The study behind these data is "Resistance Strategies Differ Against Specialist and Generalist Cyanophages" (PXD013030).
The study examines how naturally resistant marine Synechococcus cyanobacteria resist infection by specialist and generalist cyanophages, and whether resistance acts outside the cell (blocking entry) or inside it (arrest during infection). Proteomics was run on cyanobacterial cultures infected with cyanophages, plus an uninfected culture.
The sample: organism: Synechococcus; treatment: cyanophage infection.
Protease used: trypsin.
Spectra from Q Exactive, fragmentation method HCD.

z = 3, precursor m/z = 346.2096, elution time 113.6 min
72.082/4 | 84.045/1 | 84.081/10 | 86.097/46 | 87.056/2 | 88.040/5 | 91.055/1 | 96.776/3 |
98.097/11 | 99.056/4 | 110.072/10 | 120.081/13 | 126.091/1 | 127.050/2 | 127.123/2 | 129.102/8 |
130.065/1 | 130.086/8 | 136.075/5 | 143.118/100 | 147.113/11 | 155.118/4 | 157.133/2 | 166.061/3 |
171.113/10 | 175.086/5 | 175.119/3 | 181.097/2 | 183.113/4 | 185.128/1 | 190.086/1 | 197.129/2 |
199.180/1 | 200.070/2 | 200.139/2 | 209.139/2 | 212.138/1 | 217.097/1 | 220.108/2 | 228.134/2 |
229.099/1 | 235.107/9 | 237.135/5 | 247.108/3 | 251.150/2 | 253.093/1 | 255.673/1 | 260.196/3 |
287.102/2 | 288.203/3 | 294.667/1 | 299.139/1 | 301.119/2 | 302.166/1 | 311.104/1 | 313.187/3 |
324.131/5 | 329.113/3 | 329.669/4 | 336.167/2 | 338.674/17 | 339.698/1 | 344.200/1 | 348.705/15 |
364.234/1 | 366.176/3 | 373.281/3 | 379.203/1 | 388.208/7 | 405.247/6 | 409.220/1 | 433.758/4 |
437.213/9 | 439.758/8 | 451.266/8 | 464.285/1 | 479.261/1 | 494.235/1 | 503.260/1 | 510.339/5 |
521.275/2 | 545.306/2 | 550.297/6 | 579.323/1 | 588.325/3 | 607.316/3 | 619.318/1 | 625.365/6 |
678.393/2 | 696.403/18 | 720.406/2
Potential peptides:
1) (cam)-LGLADHLIK - high, 85%
PTMs: carbamidomethylation on the N-terminus
Mass error: -0.7 ppm
Bonds covered: 8 of 8
Neutral mass: 1035.607 Da
Residues the ladder does not order: none
Interpreted peaks: Imm-K-NH3 (84.081) | Imm-L/I (86.097) | Imm-D (88.040) | Imm-H (110.072) | y1-H2O (129.102) | y1-NH3 (130.086) | a1 (143.118) | y1 (147.113) | int. LA-CO (157.133) | b1 (171.113) | int. LA (185.128) | a2 (200.139) | b2 (228.134) | int. HL (251.150) | int. DH (253.093) | y4++ (255.673) | y2 (260.196) | y5++ (313.187) | int. ADH (324.131) | y6-H2O++ (339.698) | y6++ (348.705) | int. HLI (364.234) | int. DHL (366.176) | y3 (373.281) | y7++ (405.247) | y8++ (433.758) | int. LADH (437.213) | int. DHLI (479.261) | y4 (510.339) | y5 (625.365) | y6-H2O (678.393) | y6 (696.403)